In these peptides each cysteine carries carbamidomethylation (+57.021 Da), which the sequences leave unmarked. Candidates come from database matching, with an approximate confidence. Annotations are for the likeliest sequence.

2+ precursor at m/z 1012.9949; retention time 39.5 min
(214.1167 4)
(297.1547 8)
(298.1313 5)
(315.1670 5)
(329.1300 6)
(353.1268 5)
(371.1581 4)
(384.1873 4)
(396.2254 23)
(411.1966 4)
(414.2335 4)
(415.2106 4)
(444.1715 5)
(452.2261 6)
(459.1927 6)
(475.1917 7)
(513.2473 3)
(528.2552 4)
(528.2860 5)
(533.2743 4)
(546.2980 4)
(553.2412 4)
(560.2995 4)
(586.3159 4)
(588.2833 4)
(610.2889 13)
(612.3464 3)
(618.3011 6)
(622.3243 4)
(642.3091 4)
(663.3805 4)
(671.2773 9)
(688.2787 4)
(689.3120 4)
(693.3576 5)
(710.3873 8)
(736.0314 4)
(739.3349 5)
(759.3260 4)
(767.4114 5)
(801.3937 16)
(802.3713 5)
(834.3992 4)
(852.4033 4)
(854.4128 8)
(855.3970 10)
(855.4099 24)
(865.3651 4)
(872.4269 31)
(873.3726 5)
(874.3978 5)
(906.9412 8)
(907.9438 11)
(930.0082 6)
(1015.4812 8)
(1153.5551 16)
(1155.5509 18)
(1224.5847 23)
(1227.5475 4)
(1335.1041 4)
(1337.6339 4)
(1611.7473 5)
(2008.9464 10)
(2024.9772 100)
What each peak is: b_2 214.1167, b_3-H2O 297.1547, b_3 315.1670, b_4-H2O 396.2254, b_4 414.2335, y_4 452.2261, b_5 528.2860, y_6 610.2889, b_6-NH3 671.2773, y_7 739.3349, b_7 801.3937, y_8-H2O 834.3992, y_8 852.4033, b_8-H2O 854.4128, b_8-NH3 855.3970, b_8 872.4269, y_11 1153.5551, b_11-H2O 1155.5509, y_12 1224.5847, y_15 1611.7473, precursor 2024.9772
Match: NVTVNCIAPGFIESAM(+15.99)TGK - very strong
Molecular formula: C86H141N23O29S2; Theoretical neutral mass: 2023.9707 Da; Error: +2.2 ppm; Cleavages seen: 10 of 18; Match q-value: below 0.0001; Protein: 3-oxoacyl-[acyl-carrier-protein] reductase (fabG, Q57EQ9); Protein's organism: Brucella abortus; Order not fixed by the main ion series: N1-V2, C6-I7, P9-F11, S14-A15, M16-K19

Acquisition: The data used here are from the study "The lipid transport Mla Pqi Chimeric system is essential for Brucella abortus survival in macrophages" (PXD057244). Material from Brucella abortus was analysed. Peptides were generated by digestion with trypsin. Instrument of acquisition: timsTOF Pro.